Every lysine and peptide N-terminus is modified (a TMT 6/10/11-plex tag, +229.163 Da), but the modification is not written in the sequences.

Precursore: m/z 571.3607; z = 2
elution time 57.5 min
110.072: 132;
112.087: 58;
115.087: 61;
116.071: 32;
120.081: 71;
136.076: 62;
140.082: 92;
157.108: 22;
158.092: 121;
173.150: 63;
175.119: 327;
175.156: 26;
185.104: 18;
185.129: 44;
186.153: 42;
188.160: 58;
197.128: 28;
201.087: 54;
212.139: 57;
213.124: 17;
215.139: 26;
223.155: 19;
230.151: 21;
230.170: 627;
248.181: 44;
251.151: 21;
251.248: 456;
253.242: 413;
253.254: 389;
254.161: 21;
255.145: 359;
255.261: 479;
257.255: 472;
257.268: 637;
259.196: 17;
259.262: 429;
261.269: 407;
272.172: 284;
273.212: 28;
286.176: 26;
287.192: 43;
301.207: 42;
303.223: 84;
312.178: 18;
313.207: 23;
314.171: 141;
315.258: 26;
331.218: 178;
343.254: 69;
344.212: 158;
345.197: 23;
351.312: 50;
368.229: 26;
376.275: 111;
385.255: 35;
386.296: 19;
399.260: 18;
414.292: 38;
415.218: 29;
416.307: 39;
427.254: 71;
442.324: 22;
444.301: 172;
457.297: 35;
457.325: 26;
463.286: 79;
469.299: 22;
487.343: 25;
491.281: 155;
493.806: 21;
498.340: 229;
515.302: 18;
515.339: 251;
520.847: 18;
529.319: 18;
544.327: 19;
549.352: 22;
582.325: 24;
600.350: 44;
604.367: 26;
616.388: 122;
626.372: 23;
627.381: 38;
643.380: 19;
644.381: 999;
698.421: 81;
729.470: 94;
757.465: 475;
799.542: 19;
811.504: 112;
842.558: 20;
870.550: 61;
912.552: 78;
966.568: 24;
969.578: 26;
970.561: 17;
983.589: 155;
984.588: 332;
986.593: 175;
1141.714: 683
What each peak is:
112.087 → imm. R-NH3
157.108 → y1-H2O
158.092 → y1-NH3
175.119 → y1
230.170 → tag ion
254.161 → y2-H2O
255.145 → y2-NH3
272.172 → y2
303.223 → a1
314.171 → internal IAE
331.218 → b1
368.229 → y3-NH3
385.255 → y3
416.307 → a2
427.254 → internal IAEL
444.301 → b2
487.343 → a3
498.340 → y4
515.339 → b3
616.388 → a4
626.372 → b4-H2O
627.381 → y5
644.381 → b4
698.421 → y6
729.470 → a5
757.465 → b5
811.504 → y7
842.558 → a6
870.550 → b6
1141.714 → prec
ID: TIAELIPR
Match confidence: 99%
PTMs: only the fixed ones
Precursor mass error: -0.1 ppm
Bonds covered: 7 of 7
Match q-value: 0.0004
Protein: Clathrin light chain (KIW84_015471, A0A9D5H0Z2)
Location: 192-199
Species: Pisum sativum
Measured neutral mass: 1140.707 Da

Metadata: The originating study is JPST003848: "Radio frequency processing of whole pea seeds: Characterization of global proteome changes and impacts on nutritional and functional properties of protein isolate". The sample was sourced from Lathyrus oleraceus subsp. oleraceus. Conditions of this sample: material: seed protein isolate. Peptides were generated by digestion with trypsin. Mass spectrometer: Q Exactive.